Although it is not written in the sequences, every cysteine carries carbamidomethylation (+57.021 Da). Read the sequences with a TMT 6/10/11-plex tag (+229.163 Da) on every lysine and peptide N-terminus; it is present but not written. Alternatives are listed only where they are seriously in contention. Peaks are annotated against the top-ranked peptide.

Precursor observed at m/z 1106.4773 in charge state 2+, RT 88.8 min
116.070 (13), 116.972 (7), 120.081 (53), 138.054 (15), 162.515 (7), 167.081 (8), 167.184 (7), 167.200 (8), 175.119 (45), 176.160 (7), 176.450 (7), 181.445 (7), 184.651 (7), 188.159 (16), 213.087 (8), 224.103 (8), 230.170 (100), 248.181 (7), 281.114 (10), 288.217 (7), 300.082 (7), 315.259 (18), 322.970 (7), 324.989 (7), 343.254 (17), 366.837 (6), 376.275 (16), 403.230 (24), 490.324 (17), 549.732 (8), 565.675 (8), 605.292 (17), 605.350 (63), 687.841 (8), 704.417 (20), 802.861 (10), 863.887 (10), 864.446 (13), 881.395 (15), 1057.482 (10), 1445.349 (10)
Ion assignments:
- Imm-F, 120.081
- y1, 175.119
- whole tag, 230.170
- a1, 315.259
- b1, 343.254
- y3, 403.230
- b2, 490.324
- y5, 605.292
- b3, 605.350
- b4, 704.417
- b5, 864.446
- y7, 881.395
- prec-H3PO4(2+), 1057.482
Call: LFDVCGS[Phospho]QDFESDLDR
Confidence: 0.99
Modifications: phosphorylation on S7; Molecular formula: C88[13C]4H140N22[15N]O36PS; Calculated mass: 2210.9394 Da; Precursor mass error: +0.3 ppm; Intensity explained: 63%; Source protein: DNA repair protein RAD50 (RAD50, Q92878); Protein positions: 629-644; Order not shown by the fragments: G6-D9, F10-E11, S12-D13, L14-D15

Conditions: Source species: Homo sapiens. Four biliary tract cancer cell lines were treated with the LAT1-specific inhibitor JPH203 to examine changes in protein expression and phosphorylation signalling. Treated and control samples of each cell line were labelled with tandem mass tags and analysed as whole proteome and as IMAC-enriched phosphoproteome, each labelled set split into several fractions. Conditions of this sample: strain: KKU-213; material: biliary tract cancer cells; extract: IMAC phosphopeptide enrichment. The enzyme used for digestion was trypsin. Recorded on Q Exactive.